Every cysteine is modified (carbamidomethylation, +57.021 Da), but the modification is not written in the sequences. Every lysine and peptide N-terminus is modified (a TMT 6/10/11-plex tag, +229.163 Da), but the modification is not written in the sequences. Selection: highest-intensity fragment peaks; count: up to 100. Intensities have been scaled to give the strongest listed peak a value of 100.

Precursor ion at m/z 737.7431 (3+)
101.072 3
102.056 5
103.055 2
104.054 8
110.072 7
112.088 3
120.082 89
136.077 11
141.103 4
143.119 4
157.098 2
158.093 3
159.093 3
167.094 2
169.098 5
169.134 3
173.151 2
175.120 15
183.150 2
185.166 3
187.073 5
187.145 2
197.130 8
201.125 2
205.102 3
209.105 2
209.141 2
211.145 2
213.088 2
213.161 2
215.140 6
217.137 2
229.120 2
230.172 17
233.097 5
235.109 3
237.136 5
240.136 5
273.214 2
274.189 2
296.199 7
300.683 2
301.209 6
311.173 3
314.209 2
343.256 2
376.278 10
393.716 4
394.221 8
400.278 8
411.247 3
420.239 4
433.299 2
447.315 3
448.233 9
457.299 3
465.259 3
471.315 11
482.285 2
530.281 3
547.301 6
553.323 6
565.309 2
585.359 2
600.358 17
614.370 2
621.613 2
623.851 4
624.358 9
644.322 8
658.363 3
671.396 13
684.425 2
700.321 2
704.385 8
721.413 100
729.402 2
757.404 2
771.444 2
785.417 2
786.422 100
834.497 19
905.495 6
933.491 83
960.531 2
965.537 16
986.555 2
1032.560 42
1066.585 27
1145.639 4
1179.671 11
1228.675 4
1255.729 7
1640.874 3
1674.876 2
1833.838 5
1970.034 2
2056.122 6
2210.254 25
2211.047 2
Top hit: AVAEADFVITMLPAAAHVR (0.99)
Elemental formula: C97[13C]4H164N25[15N]O27S | Theoretical neutral mass: 2210.2084 Da | Cleavages seen: 18 of 18 | Measured neutral mass: 2210.207 Da
Annotated peaks:
- 102.056: immonium E
- 104.054: immonium M
- 110.072: immonium H
- 112.088: immonium R-NH3
- 120.082: immonium F
- 141.103: int. PA-CO
- 158.093: y1-NH3
- 169.098: int. PA
- 175.120: y1
- 183.150: int. LP-CO
- 185.166: int. VI-CO
- 187.073: int. AD
- 187.145: int. IT-CO
- 197.130: int. IT-H2O
- 205.102: int. TM-CO
- 209.105: int. AH
- 209.141: int. HV-CO
- 211.145: int. LP
- 213.161: int. VI
- 215.140: int. IT
- 230.172: whole tag
- 233.097: int. TM
- 237.136: int. HV
- 240.136: int. PAA
- 273.214: a1
- 274.189: y2
- 296.199: int. VIT-H2O
- 301.209: b1
- 311.173: int. PAAA
- 314.209: int. VIT
- 394.221: y3-NH3
- 400.278: b2
- 411.247: y3
- 448.233: int. PAAAH
- 465.259: y4-NH3
- 471.315: b3
- 482.285: y4
- 547.301: int. PAAAHV
- 553.323: y5
- 600.358: b4
- 624.358: y6
- 671.396: b5
- 704.385: y7-NH3
- 721.413: y7
- 786.422: b6
- 834.497: y8
- 905.495: a7
- 933.491: b7
- 965.537: y9
- 1032.560: b8
- 1066.585: y10
- 1145.639: b9
- 1179.671: y11
- 1228.675: b10-H2O

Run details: Sampled organism(s): Cupriavidus necator H16. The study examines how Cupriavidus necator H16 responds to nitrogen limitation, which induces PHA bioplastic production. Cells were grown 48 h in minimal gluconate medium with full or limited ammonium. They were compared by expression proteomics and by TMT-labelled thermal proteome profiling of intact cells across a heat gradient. Cleaved with trypsin. What were the spectra measured on? Q Exactive. Note that fragments of known charge are reported as if singly charged.